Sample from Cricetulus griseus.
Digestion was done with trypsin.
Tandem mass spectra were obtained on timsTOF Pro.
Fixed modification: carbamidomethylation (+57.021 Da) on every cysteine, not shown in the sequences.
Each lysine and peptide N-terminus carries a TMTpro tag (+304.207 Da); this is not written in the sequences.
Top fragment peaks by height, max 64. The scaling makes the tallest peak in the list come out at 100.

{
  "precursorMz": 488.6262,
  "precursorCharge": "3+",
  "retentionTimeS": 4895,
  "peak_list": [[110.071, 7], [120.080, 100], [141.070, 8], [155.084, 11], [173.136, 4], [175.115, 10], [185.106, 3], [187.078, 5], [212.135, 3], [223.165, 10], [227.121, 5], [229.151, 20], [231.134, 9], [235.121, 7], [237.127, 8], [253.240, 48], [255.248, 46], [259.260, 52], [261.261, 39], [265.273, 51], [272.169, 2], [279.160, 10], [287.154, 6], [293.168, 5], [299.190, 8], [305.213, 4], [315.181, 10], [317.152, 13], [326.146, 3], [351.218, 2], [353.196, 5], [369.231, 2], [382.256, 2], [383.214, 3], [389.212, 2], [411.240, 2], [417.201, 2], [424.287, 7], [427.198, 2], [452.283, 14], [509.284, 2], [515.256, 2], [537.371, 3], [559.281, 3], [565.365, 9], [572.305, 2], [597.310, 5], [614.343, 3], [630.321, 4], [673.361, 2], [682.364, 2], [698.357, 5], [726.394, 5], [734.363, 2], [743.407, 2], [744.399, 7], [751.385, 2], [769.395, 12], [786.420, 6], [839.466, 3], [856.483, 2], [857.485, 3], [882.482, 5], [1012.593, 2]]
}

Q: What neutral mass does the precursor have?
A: A neutral mass of 1462.857 Da follows from (m/z − 1.00728) × 3.

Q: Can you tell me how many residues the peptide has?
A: Peptide length = 10 residues.

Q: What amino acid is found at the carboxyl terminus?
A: Residue: arginine (R).

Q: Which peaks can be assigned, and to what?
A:
272.169	y2 +PR
279.160	y4++ +ER
614.343	y5 +G
786.420	y7 +AT
1012.593	y9 +LI
452.283	b1 +F
565.365	b2 +L
411.240	y3-NH3
597.310	y5-NH3
698.357	y6-NH3
769.395	y7-NH3
882.482	y8-NH3
424.287	a1
537.371	a2
120.080	F immonium
305.213	whole tag

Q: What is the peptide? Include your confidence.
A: {"FLIATGERPR": "99%"}

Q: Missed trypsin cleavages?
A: No missed sites.

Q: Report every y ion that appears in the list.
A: y2, y4, y5, y7 and y9.